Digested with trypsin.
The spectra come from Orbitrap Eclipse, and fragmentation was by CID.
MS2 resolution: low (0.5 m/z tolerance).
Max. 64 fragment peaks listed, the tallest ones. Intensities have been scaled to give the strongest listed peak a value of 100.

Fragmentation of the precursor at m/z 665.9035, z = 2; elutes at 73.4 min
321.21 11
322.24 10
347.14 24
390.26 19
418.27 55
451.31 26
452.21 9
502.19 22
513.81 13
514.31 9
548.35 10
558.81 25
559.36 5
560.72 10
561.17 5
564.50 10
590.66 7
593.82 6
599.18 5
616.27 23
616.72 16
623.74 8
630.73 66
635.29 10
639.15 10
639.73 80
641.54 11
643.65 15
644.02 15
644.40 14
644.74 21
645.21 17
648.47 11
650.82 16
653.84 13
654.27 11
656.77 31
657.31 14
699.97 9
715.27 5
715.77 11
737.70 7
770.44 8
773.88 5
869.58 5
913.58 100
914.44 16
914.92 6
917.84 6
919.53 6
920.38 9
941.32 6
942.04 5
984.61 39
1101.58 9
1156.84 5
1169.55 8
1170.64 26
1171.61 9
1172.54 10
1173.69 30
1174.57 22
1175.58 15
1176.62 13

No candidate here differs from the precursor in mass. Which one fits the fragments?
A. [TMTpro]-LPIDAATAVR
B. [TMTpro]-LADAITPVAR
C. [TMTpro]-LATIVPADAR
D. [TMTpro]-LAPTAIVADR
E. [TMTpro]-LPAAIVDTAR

E

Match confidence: 0.98
Labelled peaks: 347.14 y3, 390.26 a1, 418.27 b1, 561.17 y5, 656.77 precursor-H2O++, 770.44 b5, 869.58 b6, 913.58 y9, 914.44 y9 iso1, 984.61 b7, 1156.84 b9